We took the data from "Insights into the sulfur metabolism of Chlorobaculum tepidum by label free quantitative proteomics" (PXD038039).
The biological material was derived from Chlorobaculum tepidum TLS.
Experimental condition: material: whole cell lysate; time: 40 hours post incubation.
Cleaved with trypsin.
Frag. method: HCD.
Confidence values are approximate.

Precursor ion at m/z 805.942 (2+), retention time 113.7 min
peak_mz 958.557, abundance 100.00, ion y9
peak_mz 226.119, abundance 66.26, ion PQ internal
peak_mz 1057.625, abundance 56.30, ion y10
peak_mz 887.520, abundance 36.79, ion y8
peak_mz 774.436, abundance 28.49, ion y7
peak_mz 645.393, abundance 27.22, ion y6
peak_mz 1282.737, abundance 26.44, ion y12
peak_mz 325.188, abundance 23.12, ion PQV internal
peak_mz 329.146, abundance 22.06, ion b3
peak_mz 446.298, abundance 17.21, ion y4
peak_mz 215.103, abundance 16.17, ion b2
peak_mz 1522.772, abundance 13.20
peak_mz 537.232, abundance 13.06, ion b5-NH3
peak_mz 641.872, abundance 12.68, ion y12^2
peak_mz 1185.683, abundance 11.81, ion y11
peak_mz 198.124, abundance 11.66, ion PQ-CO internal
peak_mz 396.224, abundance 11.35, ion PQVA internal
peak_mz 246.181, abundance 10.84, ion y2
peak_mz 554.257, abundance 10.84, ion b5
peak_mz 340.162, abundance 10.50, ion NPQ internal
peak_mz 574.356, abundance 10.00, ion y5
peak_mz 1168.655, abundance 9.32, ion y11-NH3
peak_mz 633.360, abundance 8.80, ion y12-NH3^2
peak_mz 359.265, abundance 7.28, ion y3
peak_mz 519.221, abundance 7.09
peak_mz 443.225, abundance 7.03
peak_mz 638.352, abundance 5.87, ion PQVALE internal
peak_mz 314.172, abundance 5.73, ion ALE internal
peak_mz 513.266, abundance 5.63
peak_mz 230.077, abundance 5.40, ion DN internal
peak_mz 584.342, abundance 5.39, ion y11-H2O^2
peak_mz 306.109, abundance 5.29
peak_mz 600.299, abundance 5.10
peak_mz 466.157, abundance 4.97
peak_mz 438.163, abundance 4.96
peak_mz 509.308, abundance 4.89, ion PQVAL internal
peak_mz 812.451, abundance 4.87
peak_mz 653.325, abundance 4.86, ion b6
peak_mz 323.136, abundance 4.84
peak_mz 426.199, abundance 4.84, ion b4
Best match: VDNPQVALEAQSLVK
Match confidence: high, 99%
Also possible: none
Mods: none; Monoisotopic mass: 1609.8675 Da; Explained intensity: 90%; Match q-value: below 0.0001; Protein: GTPase Der (der, Q8KBK3); Location: 122-136; Species: Chlorobaculum tepidum; Order not shown by the fragments: V1-D2, V14-K15